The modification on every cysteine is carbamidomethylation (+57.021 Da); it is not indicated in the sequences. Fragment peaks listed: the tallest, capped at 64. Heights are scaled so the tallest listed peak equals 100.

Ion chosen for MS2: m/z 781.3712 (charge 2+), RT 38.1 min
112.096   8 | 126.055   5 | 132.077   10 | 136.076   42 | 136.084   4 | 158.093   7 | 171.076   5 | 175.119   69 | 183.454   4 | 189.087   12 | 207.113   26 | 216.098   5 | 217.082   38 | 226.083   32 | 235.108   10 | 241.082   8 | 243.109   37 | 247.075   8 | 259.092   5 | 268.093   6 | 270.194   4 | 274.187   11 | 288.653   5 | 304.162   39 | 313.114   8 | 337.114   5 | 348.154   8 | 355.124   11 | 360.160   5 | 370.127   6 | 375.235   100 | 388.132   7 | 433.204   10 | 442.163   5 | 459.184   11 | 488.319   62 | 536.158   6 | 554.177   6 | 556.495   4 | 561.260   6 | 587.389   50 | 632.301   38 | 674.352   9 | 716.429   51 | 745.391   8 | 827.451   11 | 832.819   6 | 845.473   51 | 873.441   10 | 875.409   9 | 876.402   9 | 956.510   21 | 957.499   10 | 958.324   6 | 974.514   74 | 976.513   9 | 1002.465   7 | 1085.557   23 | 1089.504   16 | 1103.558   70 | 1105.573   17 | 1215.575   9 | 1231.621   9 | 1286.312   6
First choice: SENQEQ[Deamidated]EEVITVR, 0.99
Formula: C63H104N18O28 | Calculated mass: 1560.7267 Da | Mass error: +0.7 ppm | Source protein: Sorting nexin-11 (SNX11, Q9Y5W9) | Position in protein: 8-20 | Taxon: Homo sapiens | Precursor neutral mass: 1560.728 Da | Residues the ladder does not order: S1-E2
Ion assignments:
112.096   8 [unknown] | 126.055   5 [unknown] | 132.077   10 [unknown] | 136.076   42 [unknown] | 136.084   4 [unknown] | 158.093   7 [y1-17] | 171.076   5 [unknown] | 175.119   69 [y1] | 183.454   4 [unknown] | 189.087   12 [a2] | 207.113   26 [unknown] | 216.098   5 [unknown] | 217.082   38 [b2] | 226.083   32 [unknown] | 235.108   10 [unknown] | 241.082   8 [int(EQ[Deamidated]-18)] | 243.109   37 [int(NQ)] | 247.075   8 [unknown] | 259.092   5 [int(EQ[Deamidated])] | 268.093   6 [unknown] | 270.194   4 [unknown] | 274.187   11 [y2] | 288.653   5 [unknown] | 304.162   39 [unknown] | 313.114   8 [b3-18] | 337.114   5 [unknown] | 348.154   8 [unknown] | 355.124   11 [unknown] | 360.160   5 [unknown] | 370.127   6 [unknown] | 375.235   100 [y3] | 388.132   7 [unknown] | 433.204   10 [unknown] | 442.163   5 [unknown] | 459.184   11 [b4] | 488.319   62 [y4] | 536.158   6 [unknown] | 554.177   6 [unknown] | 556.495   4 [unknown] | 561.260   6 [unknown] | 587.389   50 [y5] | 632.301   38 [unknown] | 674.352   9 [unknown] | 716.429   51 [y6] | 745.391   8 [unknown] | 827.451   11 [unknown] | 832.819   6 [unknown] | 845.473   51 [y7] | 873.441   10 [unknown] | 875.409   9 [unknown] | 876.402   9 [unknown] | 956.510   21 [y8-18] | 957.499   10 [unknown] | 958.324   6 [b8-17] | 974.514   74 [y8] | 976.513   9 [unknown] | 1002.465   7 [unknown] | 1085.557   23 [y9-18] | 1089.504   16 [unknown] | 1103.558   70 [y9] | 1105.573   17 [unknown] | 1215.575   9 [unknown] | 1231.621   9 [y10] | 1286.312   6 [unknown]

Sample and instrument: Organism(s): Homo sapiens. Note that fragmentation was by HCD.